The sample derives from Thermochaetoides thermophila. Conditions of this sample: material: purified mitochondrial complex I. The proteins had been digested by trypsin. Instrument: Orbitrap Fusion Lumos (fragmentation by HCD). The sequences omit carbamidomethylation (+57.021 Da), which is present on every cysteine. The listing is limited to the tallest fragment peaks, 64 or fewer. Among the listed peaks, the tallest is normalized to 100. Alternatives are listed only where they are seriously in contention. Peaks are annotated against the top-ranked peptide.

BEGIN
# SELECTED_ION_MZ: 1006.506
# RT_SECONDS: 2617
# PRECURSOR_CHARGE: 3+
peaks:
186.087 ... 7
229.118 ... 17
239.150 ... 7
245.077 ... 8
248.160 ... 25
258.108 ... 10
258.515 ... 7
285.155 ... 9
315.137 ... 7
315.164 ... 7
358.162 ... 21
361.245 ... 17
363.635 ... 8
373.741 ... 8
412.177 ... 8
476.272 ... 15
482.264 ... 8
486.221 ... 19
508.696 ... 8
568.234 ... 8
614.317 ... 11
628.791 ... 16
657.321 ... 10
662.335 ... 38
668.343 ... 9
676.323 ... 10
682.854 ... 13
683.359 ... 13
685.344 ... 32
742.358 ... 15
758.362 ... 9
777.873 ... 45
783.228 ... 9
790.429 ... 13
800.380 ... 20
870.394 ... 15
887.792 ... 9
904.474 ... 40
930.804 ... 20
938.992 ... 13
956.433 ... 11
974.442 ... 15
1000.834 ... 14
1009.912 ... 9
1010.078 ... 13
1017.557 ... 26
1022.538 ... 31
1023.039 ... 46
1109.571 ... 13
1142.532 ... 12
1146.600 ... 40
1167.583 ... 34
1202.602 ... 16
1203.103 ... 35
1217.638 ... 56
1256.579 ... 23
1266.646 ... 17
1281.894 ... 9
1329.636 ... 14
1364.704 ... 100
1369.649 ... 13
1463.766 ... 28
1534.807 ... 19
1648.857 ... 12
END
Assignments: y2 +TK 248.160, y3 +I 361.245, y4 +D 476.272, y6 +GE 662.335, y7 +K 790.429, y8 +N 904.474, y9 +I 1017.557, y10 +E 1146.600, y11 +A 1217.638, y12 +F 1364.704, y12^2+ 682.854, y13 +V 1463.766, y14 +A 1534.807, y15 +N 1648.857, y20^2+ 1022.538, y22^2+ +SS 1109.571, y24^2+ +AD 1202.602, y25^2+ +K 1266.646, b2 +ID 229.118, b3 +E 358.162, b4 +Q 486.221, b5 +K 614.317, b7 +AD 800.380, b9 +SS 974.442, b11 +PA 1142.532, b13 +GG 1256.579, b13^2+ 628.791, b14 +L 1369.649, b15^2+ +N 742.358, b16^2+ +A 777.873, b9-H2O 956.433, b14-H2O^2+ 676.323, parent-NH3^3+ 1000.834, NA internal 186.087, DE internal 245.077, EQ internal 258.108, GLN internal 285.155, KAD internal 315.164, y12^2+ 13C 683.359, y20^2+ 13C 1023.039, y24^2+ 13C 1203.103
Proposed sequence: IDEQKADSSPAGGLNAVFAEINKGEDITK
Certainty: 99%
Modifications: none; Elemental formula: C129H209N35O48; Calculated mass: 3016.4989 Da; Taxon: Chaetomium thermophilum; Residues the ladder does not order: I1-D2, A6-D7, P10-A11, G24-E25, T28-K29